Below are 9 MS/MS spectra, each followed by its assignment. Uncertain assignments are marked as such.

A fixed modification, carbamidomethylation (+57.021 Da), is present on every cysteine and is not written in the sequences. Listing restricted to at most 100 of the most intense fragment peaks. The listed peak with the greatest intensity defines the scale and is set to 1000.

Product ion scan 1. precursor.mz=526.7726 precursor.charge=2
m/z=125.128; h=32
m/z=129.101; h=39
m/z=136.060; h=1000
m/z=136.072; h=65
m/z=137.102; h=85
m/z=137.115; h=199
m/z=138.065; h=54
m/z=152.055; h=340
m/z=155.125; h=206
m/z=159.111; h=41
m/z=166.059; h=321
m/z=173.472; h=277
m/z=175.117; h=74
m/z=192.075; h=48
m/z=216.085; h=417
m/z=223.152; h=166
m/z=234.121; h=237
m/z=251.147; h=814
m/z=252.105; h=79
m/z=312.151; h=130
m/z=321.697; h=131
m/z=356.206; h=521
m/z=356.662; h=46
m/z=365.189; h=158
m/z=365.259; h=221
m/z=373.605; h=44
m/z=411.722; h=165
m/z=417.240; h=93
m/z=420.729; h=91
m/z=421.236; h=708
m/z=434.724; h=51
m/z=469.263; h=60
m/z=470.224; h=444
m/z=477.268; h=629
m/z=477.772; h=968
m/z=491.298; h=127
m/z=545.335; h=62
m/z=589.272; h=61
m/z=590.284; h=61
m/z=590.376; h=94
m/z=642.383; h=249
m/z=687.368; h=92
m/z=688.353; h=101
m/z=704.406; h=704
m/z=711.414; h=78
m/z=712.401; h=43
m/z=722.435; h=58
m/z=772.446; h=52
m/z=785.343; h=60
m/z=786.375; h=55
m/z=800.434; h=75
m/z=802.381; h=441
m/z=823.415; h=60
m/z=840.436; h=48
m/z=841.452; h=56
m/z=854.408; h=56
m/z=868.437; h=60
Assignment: IHNVGS(ph)PLK(+8), near certain
Cleavages seen: 6 of 8
Organism: Homo sapiens
Order taken from the database: G5-S6, P7-L8
Peak labels:
251.147,b2
421.236,y8-H3PO4^2
704.406,y7-H3PO4
470.224,y8^2
802.381,y7
365.259,y3
155.125,y1
137.115,y1-H2O
223.152,a2
365.189,b3
491.298,y5-H3PO4
252.105,internal HN
800.434,b8-H3PO4
589.272,y5

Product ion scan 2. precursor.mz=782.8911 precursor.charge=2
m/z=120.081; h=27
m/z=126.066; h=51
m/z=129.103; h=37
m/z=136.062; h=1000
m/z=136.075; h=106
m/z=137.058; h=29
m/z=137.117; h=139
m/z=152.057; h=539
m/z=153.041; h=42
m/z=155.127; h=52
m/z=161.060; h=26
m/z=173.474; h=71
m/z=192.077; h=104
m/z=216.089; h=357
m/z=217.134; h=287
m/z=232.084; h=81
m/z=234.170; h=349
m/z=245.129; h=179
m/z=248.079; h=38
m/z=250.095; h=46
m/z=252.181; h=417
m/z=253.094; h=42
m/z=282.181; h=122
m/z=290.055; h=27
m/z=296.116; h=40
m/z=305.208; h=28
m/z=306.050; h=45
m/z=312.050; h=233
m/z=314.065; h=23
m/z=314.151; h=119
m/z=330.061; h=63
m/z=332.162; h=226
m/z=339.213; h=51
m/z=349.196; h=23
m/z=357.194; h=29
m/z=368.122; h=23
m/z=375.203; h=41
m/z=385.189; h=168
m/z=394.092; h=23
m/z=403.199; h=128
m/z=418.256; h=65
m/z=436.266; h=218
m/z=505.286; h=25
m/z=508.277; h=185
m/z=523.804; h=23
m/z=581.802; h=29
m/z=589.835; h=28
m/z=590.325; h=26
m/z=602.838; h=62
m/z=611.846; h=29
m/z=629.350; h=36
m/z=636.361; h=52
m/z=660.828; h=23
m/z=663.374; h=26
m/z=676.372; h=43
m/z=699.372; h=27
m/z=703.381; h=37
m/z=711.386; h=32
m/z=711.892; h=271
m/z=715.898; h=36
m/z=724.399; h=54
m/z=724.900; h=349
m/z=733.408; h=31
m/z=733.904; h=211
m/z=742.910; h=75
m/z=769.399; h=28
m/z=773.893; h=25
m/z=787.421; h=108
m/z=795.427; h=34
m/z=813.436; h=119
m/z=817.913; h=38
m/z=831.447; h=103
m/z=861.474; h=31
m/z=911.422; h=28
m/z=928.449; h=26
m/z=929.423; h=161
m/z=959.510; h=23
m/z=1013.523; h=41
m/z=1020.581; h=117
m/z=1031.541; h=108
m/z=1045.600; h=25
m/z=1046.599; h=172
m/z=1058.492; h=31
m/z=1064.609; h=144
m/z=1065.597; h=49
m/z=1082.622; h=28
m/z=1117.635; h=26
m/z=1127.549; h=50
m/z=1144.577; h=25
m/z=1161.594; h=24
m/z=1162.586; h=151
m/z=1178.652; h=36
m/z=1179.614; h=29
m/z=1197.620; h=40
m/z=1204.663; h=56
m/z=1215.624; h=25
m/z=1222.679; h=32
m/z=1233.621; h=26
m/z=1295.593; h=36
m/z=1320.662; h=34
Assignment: PFSAPK(+8)PQTS(ph)PSPK(+8), very likely / PFSAPK(+8)PQT(ph)SPSPK(+8), long shot
Cleavages seen: 10 of 13
Organism: Homo sapiens
Order taken from the database: P1-F2, P5-K6, T9-S10
Peak labels under the best match:
252.181,y2
234.170,y2-H2O
217.134,a2
332.162,b3
436.266,y4
733.904,p-H3PO4^2
245.129,b2
385.189,b4-H2O
929.423,y8
1162.586,y10
1064.609,y10-H3PO4
137.117,y1-H2O
403.199,b4
314.151,b3-H2O
1031.541,b10-H3PO4
831.447,y8-H3PO4
418.256,y4-H2O
155.127,y1
636.361,b6
339.213,y3
1065.597,y10-H3PO4 isotope
375.203,a4
1295.593,b12-H2O
1320.662,y12
1222.679,y12-H3PO4
861.474,b8
733.408,b7
611.846,y12-H3PO4^2
581.802,y10^2
305.208,internal APK(+8)
911.422,y8-H2O
120.081,imm F
1233.621,y11
773.893,p-H2O^2
505.286,y5-H3PO4
1215.624,b12-H3PO4
1144.577,y10-H2O
660.828,y12^2

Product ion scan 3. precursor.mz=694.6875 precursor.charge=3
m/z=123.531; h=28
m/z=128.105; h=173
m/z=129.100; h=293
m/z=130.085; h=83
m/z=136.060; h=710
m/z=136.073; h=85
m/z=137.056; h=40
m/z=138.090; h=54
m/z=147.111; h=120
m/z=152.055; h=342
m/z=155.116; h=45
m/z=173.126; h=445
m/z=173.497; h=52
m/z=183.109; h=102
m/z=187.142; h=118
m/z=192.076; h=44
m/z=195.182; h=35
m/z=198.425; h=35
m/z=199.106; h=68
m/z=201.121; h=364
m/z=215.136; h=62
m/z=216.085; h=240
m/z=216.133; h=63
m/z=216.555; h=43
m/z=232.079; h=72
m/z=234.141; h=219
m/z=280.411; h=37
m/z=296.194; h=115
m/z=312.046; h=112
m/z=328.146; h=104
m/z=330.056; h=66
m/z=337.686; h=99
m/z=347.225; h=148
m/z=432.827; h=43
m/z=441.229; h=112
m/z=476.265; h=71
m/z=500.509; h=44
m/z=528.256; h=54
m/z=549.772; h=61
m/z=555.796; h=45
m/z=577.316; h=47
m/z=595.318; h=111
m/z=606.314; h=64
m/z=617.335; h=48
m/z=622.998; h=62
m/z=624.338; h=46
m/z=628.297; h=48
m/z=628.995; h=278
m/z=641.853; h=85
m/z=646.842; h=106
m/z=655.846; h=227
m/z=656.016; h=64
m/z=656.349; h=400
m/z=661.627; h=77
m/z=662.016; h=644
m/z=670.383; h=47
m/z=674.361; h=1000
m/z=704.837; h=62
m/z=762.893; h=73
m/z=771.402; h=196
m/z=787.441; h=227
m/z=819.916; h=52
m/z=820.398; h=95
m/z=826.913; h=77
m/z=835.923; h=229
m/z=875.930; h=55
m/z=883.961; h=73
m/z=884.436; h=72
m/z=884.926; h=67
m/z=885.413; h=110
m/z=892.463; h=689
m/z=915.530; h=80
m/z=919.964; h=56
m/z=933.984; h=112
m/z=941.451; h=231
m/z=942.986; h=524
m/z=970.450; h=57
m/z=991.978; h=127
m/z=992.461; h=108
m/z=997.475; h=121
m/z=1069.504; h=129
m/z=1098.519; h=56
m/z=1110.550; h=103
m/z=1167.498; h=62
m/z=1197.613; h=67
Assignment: VTLEARNS(ph)SEKLPTELSK, toss-up / VTLEARNSS(ph)EKLPTELSK, toss-up
Organism: Homo sapiens
Peak labels under the best match:
674.361,y6
892.463,y16-H3PO4^2
662.016,p-H3PO4^3
942.986,y17-H3PO4^2
173.126,a2
656.349,y6-H2O
201.121,b2
129.100,y1-H2O
941.451,y16^2
835.923,y15-H3PO4^2
787.441,y7
655.846,b12-H3PO4^2
234.141,y2
771.402,y14-H3PO4^2
347.225,y3
1069.504,b10-H3PO4
991.978,y17^2
147.111,y1
187.142,internal TL-CO
296.194,b3-H2O
441.229,internal LPTE
328.146,internal PTE
183.109,b2-H2O
337.686,y6^2
820.398,y14^2
130.085,y1-NH3
915.530,y8
476.265,y4
199.106,internal PT
884.926,y15^2
1197.613,b11-H3PO4
216.133,y2-H2O
1167.498,b10
215.136,internal TL
704.837,b12^2
528.256,internal PTELS
670.383,b6
577.316,y5

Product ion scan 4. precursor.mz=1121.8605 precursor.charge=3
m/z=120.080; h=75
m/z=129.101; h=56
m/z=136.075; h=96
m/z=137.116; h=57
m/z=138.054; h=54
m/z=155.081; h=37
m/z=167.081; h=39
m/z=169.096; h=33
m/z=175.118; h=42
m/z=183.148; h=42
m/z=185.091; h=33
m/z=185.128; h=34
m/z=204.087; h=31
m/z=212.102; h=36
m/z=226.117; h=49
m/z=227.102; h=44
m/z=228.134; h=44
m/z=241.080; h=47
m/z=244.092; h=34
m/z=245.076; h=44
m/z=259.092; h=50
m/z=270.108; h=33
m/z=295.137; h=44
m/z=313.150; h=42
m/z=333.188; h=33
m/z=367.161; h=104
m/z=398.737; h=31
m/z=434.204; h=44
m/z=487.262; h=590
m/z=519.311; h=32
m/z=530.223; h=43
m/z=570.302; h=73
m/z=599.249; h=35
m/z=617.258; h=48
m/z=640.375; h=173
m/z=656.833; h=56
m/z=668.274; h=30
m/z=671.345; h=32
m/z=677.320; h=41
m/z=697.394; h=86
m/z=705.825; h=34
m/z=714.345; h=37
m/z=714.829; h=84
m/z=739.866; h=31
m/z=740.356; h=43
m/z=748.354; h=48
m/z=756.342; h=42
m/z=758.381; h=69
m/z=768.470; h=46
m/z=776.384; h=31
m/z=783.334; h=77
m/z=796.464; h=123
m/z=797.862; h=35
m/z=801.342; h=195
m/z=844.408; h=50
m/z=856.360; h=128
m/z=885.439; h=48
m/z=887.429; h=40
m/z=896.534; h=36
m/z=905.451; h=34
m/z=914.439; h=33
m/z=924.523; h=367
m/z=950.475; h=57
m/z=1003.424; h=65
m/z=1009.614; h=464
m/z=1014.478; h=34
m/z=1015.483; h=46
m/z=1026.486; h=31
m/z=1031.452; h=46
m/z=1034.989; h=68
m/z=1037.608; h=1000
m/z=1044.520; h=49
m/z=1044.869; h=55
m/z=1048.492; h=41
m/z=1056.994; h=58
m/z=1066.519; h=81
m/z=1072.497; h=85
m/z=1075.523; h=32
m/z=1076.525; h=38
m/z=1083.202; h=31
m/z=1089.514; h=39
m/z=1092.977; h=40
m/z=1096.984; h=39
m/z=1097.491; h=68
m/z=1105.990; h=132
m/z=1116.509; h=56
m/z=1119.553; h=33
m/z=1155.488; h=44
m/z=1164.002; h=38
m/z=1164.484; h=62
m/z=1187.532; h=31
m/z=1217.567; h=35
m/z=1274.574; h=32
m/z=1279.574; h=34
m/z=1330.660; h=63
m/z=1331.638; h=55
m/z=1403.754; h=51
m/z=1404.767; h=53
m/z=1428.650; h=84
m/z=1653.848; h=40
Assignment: RVVLGDGVQLPPGDYSTT(ph)PGGTLFSTT(ph)PGGTR, likely / RVVLGDGVQLPPGDYS(ph)TTPGGTLFSTT(ph)PGGTR, long shot / RVVLGDGVQLPPGDYST(ph)TPGGTLFSTT(ph)PGGTR, long shot
Organism: Homo sapiens
Peak labels under the best match:
1037.608,b10
487.262,y5
1009.614,a10
924.523,b9
640.375,b6
856.360,y8
796.464,b8
367.161,internal PPGD
136.075,imm Y
697.394,b7
714.829,y14^2
1428.650,y14
120.080,b2-NH3^2
570.302,y6-H3PO4
758.381,y8-H3PO4
1003.424,y9
1330.660,y14-H3PO4
1164.484,y22^2 isotope
1116.509,y10
1404.767,b14 isotope
1403.754,b14
617.258,internal PPGDYS
768.470,a8
1155.488,y22-NH3^2
228.134,internal VQ
530.223,internal PPGDY
175.118,y1
313.150,internal PGGT
756.342,y15-H3PO4^2
1653.848,b16
1164.002,y22^2
155.081,internal PG
896.534,a9
212.102,internal PGG
1217.567,y11
705.825,y14-H2O^2
905.451,y9-H3PO4
333.188,y3
270.108,internal PGD
671.345,y7-H3PO4
519.311,b10^2
1274.574,y12
398.737,b8^2
668.274,y6

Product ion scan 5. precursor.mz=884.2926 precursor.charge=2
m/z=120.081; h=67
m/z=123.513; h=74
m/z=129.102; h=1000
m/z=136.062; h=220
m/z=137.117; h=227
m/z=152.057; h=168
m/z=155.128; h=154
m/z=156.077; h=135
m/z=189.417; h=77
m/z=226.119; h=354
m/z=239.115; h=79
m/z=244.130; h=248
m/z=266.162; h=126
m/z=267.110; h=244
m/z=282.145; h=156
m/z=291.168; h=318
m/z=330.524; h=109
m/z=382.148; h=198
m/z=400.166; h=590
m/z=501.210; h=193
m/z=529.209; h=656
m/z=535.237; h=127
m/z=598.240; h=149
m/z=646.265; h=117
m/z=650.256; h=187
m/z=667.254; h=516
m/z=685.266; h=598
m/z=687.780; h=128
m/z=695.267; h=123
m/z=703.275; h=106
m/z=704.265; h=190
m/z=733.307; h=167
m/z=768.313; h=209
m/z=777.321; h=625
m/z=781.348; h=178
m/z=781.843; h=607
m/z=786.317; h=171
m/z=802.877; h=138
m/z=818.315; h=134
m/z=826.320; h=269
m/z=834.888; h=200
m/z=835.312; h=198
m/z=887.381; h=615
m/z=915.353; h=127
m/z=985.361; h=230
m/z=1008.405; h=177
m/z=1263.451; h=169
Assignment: FDHESS(ph)PGT(ph)DEDKSG, likely / FDHES(ph)SPGT(ph)DEDKSG, long shot
Organism: Homo sapiens
Peak labels under the best match:
529.209,b4
887.381,y9-H3PO4
685.266,b6-H3PO4
400.166,b3
291.168,y3
985.361,y9
835.312,p-H3PO4^2
382.148,b3-H2O
501.210,a4
704.265,y13-H3PO4^2
650.256,y6
733.307,y7-H3PO4
598.240,b5-H2O
535.237,y5
120.081,imm F

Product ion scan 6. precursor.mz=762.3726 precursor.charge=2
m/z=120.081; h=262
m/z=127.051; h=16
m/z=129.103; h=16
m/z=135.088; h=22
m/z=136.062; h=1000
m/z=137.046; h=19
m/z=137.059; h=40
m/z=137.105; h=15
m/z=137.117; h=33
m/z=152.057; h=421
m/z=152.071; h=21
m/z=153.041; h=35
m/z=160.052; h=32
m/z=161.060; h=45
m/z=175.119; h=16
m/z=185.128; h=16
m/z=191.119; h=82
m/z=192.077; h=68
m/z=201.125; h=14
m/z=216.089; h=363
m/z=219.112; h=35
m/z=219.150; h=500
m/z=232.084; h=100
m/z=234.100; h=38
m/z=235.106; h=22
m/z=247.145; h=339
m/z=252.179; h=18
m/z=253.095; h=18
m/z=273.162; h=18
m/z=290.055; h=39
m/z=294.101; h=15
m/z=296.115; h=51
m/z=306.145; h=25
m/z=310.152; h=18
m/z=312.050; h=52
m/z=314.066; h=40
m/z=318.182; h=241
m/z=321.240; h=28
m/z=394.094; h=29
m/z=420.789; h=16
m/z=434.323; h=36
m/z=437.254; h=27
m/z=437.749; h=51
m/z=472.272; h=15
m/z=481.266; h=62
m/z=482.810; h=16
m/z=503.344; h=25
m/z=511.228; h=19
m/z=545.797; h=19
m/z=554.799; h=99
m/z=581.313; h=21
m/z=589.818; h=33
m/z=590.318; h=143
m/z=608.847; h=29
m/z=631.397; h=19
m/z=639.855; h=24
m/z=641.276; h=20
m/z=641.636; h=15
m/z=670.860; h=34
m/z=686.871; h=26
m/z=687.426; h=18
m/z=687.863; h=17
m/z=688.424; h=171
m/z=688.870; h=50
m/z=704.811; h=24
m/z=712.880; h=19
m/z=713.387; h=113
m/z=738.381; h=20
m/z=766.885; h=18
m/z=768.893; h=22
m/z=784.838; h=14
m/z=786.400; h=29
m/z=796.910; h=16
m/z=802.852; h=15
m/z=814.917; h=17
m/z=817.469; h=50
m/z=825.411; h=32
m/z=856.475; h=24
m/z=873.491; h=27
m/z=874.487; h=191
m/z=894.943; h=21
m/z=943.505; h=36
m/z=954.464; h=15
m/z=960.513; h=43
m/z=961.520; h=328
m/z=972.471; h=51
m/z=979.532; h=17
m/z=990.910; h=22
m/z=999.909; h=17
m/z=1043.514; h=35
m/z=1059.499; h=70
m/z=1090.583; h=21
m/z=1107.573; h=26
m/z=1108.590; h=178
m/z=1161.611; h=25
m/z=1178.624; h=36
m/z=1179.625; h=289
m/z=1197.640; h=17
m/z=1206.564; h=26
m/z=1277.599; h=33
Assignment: FVAFSGEGQS(ph)LR(+10)K(+8), near certain
Cleavages seen: 7 of 12
Organism: Homo sapiens
Order taken from the database: F1-V2, G6-E7, G8-S10, R12-K13
Peak labels:
219.150,a2
247.145,b2
961.520,y9-H3PO4
1179.625,y11-H3PO4
120.081,imm F
318.182,b3
874.487,y8-H3PO4
1108.590,y10-H3PO4
688.424,y6-H3PO4
590.318,y11-H3PO4^2
713.387,p-H3PO4^2
554.799,y10-H3PO4^2
191.119,internal AF-CO
1059.499,y9
481.266,y9-H3PO4^2
437.749,y8-H3PO4^2
972.471,y8
817.469,y7-H3PO4
434.323,y3
219.112,internal AF
1277.599,y11
137.117,y1-H2O
786.400,y6
321.240,y2
1206.564,y10
503.344,y4-H3PO4
306.145,internal AFS
639.855,y12-H3PO4^2
235.106,internal FS
631.397,y5-H3PO4
954.464,y8-H2O

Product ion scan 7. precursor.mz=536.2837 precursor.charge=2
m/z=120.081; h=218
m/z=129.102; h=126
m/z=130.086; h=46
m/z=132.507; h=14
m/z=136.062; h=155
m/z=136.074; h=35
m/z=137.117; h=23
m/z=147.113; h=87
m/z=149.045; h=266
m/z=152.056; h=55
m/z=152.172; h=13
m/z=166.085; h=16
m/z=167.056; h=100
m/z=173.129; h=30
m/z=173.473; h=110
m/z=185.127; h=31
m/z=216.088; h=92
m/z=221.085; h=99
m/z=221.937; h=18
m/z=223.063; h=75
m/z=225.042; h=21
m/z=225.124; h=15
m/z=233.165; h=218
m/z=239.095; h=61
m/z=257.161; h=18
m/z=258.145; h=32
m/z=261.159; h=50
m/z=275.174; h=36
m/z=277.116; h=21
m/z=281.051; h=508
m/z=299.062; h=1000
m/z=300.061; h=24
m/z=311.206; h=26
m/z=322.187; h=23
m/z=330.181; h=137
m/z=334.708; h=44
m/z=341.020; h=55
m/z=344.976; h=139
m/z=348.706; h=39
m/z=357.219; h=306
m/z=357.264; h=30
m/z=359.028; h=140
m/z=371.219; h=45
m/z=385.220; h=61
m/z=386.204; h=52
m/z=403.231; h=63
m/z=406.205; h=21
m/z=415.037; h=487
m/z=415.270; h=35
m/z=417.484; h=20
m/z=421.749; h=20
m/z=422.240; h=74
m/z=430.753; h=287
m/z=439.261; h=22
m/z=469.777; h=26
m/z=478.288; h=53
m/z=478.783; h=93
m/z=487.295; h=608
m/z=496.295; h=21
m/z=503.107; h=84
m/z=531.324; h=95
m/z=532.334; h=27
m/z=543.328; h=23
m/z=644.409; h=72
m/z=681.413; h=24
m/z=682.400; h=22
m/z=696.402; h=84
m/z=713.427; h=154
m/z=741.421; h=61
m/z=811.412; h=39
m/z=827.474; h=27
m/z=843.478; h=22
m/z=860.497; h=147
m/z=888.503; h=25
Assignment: LFS(ph)LKQQK, near certain
Cleavages seen: 6 of 7
Organism: Homo sapiens
Order taken from the database: L1-F2
Peak labels:
487.295,p-H3PO4^2
357.219,y6-H3PO4^2
430.753,y7-H3PO4^2
233.165,a2
120.081,imm F
713.427,y6-H3PO4
860.497,y7-H3PO4
330.181,b3-H3PO4
129.102,y1-H2O
531.324,y4
147.113,y1
644.409,y5
403.231,y3
385.220,y3-H2O
386.204,y3-NH3
261.159,b2
130.086,y1-NH3
811.412,y6
275.174,y2
258.145,y2-NH3
827.474,b7-H3PO4
532.334,y4 isotope
406.205,y6^2
257.161,y2-H2O

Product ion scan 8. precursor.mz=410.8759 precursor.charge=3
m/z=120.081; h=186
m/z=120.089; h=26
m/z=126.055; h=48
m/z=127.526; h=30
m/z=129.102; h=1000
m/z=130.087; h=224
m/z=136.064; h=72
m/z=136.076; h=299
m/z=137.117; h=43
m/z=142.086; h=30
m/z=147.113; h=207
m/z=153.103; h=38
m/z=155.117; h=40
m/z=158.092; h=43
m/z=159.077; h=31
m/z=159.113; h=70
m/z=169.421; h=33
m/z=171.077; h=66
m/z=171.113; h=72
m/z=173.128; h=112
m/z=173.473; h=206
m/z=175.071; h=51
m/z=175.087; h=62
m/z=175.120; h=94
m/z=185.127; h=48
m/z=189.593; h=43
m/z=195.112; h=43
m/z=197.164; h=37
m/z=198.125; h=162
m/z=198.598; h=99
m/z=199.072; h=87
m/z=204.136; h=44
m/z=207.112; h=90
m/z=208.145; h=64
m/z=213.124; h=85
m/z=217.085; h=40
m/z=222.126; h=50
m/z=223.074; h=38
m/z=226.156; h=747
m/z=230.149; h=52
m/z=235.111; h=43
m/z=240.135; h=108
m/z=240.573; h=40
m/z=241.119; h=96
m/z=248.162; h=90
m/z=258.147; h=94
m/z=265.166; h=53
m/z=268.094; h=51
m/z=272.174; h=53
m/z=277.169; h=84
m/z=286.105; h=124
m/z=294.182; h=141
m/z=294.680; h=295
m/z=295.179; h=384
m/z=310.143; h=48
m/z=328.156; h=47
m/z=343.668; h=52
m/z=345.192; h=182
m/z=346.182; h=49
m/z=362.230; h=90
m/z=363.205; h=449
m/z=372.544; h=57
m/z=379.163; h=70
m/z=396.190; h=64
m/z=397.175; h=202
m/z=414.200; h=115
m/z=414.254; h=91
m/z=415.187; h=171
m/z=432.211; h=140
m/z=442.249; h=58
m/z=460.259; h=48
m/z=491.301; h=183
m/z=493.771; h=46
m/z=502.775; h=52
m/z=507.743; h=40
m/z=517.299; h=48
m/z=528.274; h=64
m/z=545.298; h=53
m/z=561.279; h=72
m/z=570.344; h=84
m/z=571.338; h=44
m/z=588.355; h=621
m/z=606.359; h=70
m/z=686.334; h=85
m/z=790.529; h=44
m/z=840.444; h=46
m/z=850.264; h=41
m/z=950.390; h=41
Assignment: KESSLPKS(ph)FK, near certain
Cleavages seen: 5 of 9
Organism: Homo sapiens
Order taken from the database: K1-E2, P6-S8
Peak labels:
129.102,y1-H2O
588.355,y5-H3PO4
363.205,y3-H3PO4
294.680,y5-H3PO4^2
130.087,y1-NH3
147.113,y1
120.081,imm F
491.301,y4-H3PO4
415.187,b4-NH3
294.182,y2
432.211,b4
414.200,b4-H2O
240.135,b2-H2O
241.119,b2-NH3
258.147,b2
686.334,y5
528.274,b5-NH3
545.298,b5
230.149,a2
343.668,y5^2
502.775,y9-H3PO4^2
517.299,a5
328.156,b3-NH3
493.771,b9-H3PO4^2

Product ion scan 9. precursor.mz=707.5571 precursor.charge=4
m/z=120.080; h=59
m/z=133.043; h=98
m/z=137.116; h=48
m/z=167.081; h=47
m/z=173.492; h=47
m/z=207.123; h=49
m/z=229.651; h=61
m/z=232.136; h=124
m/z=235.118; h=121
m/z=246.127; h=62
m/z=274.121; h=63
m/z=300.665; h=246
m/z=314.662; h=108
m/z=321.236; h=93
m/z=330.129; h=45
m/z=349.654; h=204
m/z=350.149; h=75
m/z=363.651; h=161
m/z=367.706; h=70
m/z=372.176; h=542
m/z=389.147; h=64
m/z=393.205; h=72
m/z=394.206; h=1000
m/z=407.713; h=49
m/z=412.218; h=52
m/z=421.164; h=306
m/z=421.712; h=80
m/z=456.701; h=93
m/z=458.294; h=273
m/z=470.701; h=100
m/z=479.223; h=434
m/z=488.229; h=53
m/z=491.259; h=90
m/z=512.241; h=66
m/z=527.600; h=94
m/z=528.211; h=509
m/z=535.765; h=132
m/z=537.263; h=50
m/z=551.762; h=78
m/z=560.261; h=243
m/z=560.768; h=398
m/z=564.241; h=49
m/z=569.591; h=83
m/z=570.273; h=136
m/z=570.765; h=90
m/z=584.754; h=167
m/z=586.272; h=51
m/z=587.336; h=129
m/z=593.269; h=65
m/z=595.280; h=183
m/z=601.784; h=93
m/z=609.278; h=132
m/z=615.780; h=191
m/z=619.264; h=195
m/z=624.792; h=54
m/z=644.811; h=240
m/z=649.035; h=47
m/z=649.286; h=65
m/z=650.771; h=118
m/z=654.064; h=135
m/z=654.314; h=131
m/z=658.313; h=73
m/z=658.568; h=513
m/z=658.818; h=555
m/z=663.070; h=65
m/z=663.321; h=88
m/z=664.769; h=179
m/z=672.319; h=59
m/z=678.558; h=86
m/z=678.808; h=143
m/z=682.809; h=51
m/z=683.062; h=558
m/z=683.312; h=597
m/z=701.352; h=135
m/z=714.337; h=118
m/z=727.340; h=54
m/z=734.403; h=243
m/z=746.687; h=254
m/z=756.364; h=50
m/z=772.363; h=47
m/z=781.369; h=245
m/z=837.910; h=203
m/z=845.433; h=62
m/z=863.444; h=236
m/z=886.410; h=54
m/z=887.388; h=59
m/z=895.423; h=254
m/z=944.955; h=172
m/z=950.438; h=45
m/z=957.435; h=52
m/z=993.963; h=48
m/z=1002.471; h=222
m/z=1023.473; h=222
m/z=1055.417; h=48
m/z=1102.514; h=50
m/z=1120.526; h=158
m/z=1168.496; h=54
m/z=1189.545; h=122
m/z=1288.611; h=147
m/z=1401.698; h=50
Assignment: R(+10)SAS(ph)PHDVDLCLVS(ph)PCEFEHR(+10)K(+8), likely / R(+10)S(ph)ASPHDVDLCLVS(ph)PCEFEHR(+10)K(+8), long shot
Organism: Homo sapiens
Peak labels under the best match:
394.206,b4-H3PO4
683.312,p-H3PO4^4 isotope
683.062,p-H3PO4^4
372.176,b7-H3PO4^2
528.211,b9^2
479.223,b9-H3PO4^2
560.768,y8^2
421.164,b7^2
458.294,y3
895.423,y14-H3PO4^2
781.369,y12-H3PO4^2
734.403,y5
644.811,y10-H3PO4^2
863.444,y6
1002.471,y16-H3PO4^2
1023.473,y7
837.910,y13-H3PO4^2
615.780,b11-H3PO4^2
595.280,y9-H3PO4^2
664.769,b11^2
944.955,y15-H3PO4^2
584.754,b10^2
363.651,b6^2
1120.526,y8
1288.611,y10-H3PO4
701.352,y11-H3PO4^2
535.765,b10-H3PO4^2
587.336,y4
1189.545,y9-H3PO4
235.118,internal PH
314.662,b6-H3PO4^2
470.701,b8^2
133.043,imm C(cam)
321.236,y2
491.259,b5-H3PO4
421.712,b8-H3PO4^2
551.762,y8-H2O^2
350.149,internal PHD
367.706,y5^2
512.241,y7^2
389.147,internal DLC
274.121,internal LC
246.127,internal LC-CO
845.433,y6-H2O
229.651,y3^2
120.080,imm F
672.319,b12-H3PO4^2
1168.496,b10
957.435,b9-H3PO4
1401.698,y11-H3PO4
1102.514,y8-H2O
564.241,internal PHDVD
207.123,internal PH-CO
137.116,y1-H2O
1055.417,b9
330.129,internal DVD

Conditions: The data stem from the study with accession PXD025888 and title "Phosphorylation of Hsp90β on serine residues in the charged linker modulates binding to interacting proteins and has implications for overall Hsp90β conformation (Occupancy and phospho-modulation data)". The analysed material came from Homo sapiens. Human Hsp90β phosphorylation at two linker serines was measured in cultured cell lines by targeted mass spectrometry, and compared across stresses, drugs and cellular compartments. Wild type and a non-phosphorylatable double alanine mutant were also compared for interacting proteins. The mass spectrometer was Orbitrap Fusion.